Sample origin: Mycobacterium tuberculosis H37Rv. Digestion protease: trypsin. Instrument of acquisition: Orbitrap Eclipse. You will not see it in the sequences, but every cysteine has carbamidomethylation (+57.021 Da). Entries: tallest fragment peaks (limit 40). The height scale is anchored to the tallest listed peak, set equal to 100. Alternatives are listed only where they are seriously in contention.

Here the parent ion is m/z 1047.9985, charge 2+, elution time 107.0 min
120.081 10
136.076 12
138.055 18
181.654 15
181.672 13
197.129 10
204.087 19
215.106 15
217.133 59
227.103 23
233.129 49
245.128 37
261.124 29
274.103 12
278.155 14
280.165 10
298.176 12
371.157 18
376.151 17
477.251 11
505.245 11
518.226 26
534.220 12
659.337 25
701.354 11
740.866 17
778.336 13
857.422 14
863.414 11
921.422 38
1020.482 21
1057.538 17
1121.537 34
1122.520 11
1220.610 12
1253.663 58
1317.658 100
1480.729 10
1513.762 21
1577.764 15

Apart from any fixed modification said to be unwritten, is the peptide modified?
Yes, list oxidation on M14.

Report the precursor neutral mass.
That works out to 2093.982 Da: (m/z − 1.00728) × 2.

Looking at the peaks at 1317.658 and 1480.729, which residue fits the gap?
They sit 163.071 apart, and that matches tyrosine (Y) (residue mass 163.063).

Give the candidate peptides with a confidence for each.
1. SGEPFPYPVTVGYM(ox)YIMK - probable, 95%

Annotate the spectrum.
120.081: immonium F
136.076: immonium Y
197.129: PV internal
217.133: PF-CO internal
227.103: EP internal
245.128: PF internal
261.124: y2-NH3
274.103: b3
278.155: y2
280.165: PVT-H2O internal
298.176: PVT internal
371.157: b4
505.245: PFPY internal
518.226: b5
659.337: y11 2+
740.866: y12 2+
778.336: b7
857.422: y7-CH4SO
921.422: y7
1020.482: y8
1057.538: y9-CH4SO
1121.537: y9
1220.610: y10
1253.663: y11-CH4SO
1317.658: y11
1480.729: y12
1577.764: y13